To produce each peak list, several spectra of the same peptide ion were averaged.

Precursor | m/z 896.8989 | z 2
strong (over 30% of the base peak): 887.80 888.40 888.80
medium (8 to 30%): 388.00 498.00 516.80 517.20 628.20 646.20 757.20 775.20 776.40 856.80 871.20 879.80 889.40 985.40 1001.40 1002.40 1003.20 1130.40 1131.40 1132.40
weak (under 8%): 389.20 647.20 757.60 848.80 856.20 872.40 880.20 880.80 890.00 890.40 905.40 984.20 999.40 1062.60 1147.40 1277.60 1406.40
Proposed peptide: QEEEM(ox)NQIEEELQK 99%
Mods: oxidation on M5
Calculated monoisotopic mass: 1791.7833 Da
Bonds covered: 8 of 13
Fragment assignments: y3 = 388.00 | y4 = 517.20 | y5 = 646.20 | y6 = 775.20 | y7 = 888.40 | y9 = 1130.40 | y10 = 1277.60 | y11 = 1406.40 | b7 = 905.40 | b9 = 1147.40 | y5-H2O = 628.20 | y6-H2O = 757.20 | y7-NH3 = 871.20 | y8-NH3 = 999.40 | b4-H2O = 498.00 | b8-NH3 = 1001.40 | precursor-H2O 2+ = 887.80 | b8-NH3 isotope = 1002.40 | y9 isotope = 1131.40

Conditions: Organism of origin: Danio rerio. Ion dissociation was performed by CID. Fragment m/z values are accurate only to about 0.5.